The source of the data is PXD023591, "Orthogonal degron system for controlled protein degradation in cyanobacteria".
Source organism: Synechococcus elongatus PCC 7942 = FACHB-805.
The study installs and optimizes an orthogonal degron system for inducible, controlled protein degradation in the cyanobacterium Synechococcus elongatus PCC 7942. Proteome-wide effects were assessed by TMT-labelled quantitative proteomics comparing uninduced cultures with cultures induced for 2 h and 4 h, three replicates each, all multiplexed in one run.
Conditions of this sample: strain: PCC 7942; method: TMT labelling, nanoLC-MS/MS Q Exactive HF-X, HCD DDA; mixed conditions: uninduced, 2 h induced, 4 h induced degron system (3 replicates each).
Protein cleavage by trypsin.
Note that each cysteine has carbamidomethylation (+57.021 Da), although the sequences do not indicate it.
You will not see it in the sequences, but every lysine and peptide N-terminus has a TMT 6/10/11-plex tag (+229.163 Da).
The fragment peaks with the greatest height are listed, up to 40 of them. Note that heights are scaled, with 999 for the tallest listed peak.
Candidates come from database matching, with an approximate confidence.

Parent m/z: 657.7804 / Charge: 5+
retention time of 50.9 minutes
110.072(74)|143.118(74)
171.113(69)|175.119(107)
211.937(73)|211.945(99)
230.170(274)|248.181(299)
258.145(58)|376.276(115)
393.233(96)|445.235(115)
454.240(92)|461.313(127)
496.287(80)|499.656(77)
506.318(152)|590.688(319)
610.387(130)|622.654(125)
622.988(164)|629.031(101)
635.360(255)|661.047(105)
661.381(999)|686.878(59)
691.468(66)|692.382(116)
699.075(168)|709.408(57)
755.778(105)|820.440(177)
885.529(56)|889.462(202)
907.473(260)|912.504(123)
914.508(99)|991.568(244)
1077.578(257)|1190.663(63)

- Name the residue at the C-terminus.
  Lysine [K].

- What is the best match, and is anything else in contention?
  {"YIEGQSIGIIPDGTDDKGKPHK": "very strong"}

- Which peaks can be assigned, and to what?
  immonium H = 110.072, int. IG-CO = 143.118, int. IG = 171.113, intact tag = 230.170, int. SIG = 258.145, y1 = 376.276, b1 = 393.233, y6+++ = 461.313, y7+++ = 499.656, b2 = 506.318, y10+++ = 590.688, y3 = 610.387, y11+++ = 629.031, b3 = 635.360, y12+++ = 661.381, y6++ = 691.468, b4 = 692.382, y13+++ = 699.075, y15+++ = 755.778, b5 = 820.440, y10++ = 885.529, b6-H2O = 889.462, b6 = 907.473, y12++ = 991.568, b8 = 1077.578, b9 = 1190.663

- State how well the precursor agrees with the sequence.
  From the calculated m/z, 657.7790, an error of +2.1 ppm follows.

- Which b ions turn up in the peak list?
  b1, b2, b3, b4, b5, b6, b8 and b9.

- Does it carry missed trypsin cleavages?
  Missed after K17; count 1.

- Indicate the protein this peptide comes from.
  Ferredoxin--NADP reductase (Synpcc7942_0978, Q31PL1), residues 155 to 176.